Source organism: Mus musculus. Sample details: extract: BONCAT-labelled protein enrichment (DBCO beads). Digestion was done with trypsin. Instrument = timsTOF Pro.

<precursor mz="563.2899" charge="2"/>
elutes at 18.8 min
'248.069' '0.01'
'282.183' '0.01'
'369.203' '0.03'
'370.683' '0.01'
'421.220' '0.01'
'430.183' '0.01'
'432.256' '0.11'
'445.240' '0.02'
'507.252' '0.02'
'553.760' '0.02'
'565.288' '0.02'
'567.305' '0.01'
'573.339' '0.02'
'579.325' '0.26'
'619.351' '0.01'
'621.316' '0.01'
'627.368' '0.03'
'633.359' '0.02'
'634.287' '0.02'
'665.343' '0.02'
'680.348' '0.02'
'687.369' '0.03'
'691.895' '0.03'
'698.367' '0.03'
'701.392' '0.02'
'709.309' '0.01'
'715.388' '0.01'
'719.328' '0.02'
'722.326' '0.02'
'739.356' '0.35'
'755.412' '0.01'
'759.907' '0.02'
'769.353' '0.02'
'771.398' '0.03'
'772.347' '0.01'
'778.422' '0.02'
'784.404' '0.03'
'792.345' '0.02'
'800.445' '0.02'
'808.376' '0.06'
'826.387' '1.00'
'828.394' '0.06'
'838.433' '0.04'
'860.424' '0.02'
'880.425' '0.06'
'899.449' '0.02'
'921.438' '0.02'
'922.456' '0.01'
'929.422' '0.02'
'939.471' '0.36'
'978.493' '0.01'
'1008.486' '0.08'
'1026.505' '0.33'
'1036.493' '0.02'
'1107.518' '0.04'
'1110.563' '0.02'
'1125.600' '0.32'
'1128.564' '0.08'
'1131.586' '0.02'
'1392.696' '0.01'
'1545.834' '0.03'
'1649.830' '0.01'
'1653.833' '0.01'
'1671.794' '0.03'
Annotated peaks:
432.256  y4
579.325  y5
739.356  y6
826.387  y7
939.471  y8
1026.505  y9
722.326  y6-17
808.376  y7-18
1008.486  y9-18
282.183  b3-18
248.069  internal-SC(cam)
Putative IDs:
- VSISC(cam)FGSLR, almost certain, 99%
Modifications: carbamidomethylation on C5; Elemental formula: C48H80N14O15S; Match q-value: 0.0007; Organism: Mus musculus; Observed mass: 1124.565 Da